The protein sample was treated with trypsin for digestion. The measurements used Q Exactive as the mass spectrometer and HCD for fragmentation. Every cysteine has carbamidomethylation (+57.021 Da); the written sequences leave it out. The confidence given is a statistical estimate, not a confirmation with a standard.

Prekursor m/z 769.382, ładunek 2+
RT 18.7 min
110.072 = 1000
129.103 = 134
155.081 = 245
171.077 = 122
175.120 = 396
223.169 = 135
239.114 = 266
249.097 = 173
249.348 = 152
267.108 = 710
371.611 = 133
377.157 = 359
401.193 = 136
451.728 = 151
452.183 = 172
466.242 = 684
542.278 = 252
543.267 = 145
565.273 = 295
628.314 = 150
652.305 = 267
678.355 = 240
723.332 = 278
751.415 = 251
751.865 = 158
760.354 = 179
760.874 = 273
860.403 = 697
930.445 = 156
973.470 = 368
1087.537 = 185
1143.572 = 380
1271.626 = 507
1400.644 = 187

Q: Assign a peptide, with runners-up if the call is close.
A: HEQGLIHAADGYAR [99%]

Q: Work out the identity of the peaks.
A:
- y1+ +R, 175.12
- y4+ +GYA, 466.24
- y6+ +AD, 652.31
- y7+ +A, 723.33
- y8+ +H, 860.40
- y9+ +I, 973.47
- y11+ +GL, 1143.57
- y12+ +Q, 1271.63
- b2+ +HE, 267.11
- b4+ +QG, 452.18
- b5+ +L, 565.27
- b6+ +I, 678.36
- b2-H2O+, 249.10
- b3-H2O+, 377.16
- a2+, 239.11
- parent-NH3++, 760.87
- immonium H, 110.07

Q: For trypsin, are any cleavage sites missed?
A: It has none.

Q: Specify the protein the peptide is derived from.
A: Acetolactate synthase (ilvB, B0M9P0, Anaerostipes caccae), residues 50 to 63.